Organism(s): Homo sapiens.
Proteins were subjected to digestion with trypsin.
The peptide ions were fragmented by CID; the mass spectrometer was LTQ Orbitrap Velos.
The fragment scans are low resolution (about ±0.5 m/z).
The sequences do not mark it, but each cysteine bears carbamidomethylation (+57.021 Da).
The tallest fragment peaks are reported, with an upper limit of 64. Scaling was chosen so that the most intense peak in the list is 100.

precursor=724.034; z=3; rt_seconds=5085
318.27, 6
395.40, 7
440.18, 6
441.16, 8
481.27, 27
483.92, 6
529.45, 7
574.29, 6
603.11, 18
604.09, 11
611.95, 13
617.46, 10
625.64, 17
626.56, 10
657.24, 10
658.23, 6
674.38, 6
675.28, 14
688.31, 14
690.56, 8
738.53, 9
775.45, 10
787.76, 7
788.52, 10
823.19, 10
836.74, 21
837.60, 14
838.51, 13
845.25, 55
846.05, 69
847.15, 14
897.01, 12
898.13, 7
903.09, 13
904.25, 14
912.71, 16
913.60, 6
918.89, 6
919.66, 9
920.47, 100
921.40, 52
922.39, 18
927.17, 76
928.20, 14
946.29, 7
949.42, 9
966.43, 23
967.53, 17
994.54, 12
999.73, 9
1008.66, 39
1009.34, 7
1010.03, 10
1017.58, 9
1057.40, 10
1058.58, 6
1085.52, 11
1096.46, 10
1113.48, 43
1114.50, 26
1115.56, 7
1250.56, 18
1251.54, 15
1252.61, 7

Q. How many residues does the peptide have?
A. Residues: 17.

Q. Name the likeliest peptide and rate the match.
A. NPR[Label:13C(6)15N(4)]PVTYQFHPNLDYYK[Label:13C(6)15N(2)]
Confidence: very high, 99%

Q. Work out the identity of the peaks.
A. 318.27 = y2, 481.27 = y3, 483.92 = b8^2, 529.45 = y8^2, 574.29 = b5, 603.11 = y9^2, 625.64 = b10^2, 657.24 = b6-H2O, 674.38 = b11^2, 675.28 = b6, 787.76 = b13^2, 845.25 = b14^2, 897.01 = y14^2, 920.47 = y7, 921.40 = y7 isotope, 927.17 = b15^2, 949.42 = b8-NH3, 966.43 = b8, 967.53 = b8 isotope, 1008.66 = b16^2, 1057.40 = y8, 1058.58 = y8 isotope, 1096.46 = b9-NH3, 1113.48 = b9, 1114.50 = b9 isotope, 1250.56 = b10, 1251.54 = b10 isotope

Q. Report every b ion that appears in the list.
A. b5, b6, b8, b9, b10, b11, b13, b14, b15 and b16.